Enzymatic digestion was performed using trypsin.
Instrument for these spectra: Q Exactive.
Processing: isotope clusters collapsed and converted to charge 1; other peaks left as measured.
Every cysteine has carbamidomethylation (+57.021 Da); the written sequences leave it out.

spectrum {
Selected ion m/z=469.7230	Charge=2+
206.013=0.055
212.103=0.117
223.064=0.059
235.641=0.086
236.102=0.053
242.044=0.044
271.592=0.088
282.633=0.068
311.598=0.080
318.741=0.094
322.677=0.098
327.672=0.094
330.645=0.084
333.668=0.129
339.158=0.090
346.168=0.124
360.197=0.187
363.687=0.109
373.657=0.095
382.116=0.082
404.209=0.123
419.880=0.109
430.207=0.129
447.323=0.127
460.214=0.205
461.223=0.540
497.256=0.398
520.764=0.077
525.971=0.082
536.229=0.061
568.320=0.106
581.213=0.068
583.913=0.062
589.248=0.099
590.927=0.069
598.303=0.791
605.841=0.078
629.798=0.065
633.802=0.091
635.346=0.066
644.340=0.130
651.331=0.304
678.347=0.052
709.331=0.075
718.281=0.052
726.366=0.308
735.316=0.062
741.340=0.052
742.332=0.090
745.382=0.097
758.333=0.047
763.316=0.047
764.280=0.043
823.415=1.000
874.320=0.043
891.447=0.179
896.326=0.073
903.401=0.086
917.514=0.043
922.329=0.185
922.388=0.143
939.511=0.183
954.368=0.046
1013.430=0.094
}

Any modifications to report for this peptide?
Nope.

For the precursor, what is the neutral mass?
Neutral mass = 2 × (m/z − 1.00728) = 937.431 Da.

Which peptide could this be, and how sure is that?
DPQTHANR [secure, 99%]

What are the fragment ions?
y3+ at 360.20, y6++ at 363.69, y4+ at 497.26, y5+ at 598.30, y6-NH3+ at 709.33, y6+ at 726.37, y7+ at 823.42

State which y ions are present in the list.
y3, y4, y5, y6 and y7.

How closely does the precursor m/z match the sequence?
Taking 469.7256 as the calculated m/z, the error equals -5.5 ppm.

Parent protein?
Heat shock protein HSP 90-alpha (HSP90AA1, P07900), residues 680 to 687.